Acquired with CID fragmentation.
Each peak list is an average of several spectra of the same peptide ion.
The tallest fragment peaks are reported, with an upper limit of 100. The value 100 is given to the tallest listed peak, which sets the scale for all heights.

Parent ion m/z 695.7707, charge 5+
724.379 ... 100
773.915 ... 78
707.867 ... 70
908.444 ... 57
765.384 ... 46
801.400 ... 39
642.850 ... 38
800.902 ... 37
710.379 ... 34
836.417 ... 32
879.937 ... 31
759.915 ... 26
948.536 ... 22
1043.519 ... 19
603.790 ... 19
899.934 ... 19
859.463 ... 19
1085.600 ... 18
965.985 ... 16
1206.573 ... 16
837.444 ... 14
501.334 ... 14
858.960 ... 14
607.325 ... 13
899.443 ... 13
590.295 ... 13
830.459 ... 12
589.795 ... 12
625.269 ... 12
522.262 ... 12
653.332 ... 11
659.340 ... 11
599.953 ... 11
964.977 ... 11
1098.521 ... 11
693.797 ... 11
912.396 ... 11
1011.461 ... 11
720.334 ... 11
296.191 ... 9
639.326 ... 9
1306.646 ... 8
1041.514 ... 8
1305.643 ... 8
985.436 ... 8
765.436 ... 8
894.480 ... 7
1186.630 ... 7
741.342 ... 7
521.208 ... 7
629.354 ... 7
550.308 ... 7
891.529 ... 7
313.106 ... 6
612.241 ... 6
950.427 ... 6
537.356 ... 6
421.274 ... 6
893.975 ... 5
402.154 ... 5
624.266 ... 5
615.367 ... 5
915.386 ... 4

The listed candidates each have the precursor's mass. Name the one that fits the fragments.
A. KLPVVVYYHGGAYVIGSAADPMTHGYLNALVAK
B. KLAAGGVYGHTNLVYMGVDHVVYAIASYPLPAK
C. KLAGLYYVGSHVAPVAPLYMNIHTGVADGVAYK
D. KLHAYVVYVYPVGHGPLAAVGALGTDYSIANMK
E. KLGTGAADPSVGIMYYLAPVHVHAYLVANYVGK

A, which is KLPVVVYYHGGAYVIGSAADPMTHGYLNALVAK. Counting the matched b and y ions gives 22 for A, 1 for B, 1 for C, 1 for D and 1 for E.

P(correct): 99%
Matched peaks:
501.33,y(5)
615.37,y(6)
891.53,y(8)
948.54,y(9)
1085.60,y(10)
1186.63,y(11)
659.34,y(12)²⁺
707.87,y(13)²⁺
765.38,y(14)²⁺
800.90,y(15)²⁺
836.42,y(16)²⁺
879.94,y(17)²⁺
908.44,y(18)²⁺
964.98,y(19)²⁺
537.36,b(5)
550.31,b(9)²⁺
607.33,b(11)²⁺
642.85,b(12)²⁺
724.38,b(13)²⁺
773.92,b(14)²⁺
830.46,b(15)²⁺
858.96,b(16)²⁺
899.44,y(18)-H2O²⁺
899.93,y(18)-NH3²⁺
421.27,b(4)-NH3
893.98,b(17)-NH3²⁺
296.19,internal-PVV
521.21,internal-YYHG
801.40,y(15)²⁺ iso1
859.46,b(16)²⁺ iso1
894.48,b(17)-NH3²⁺ iso1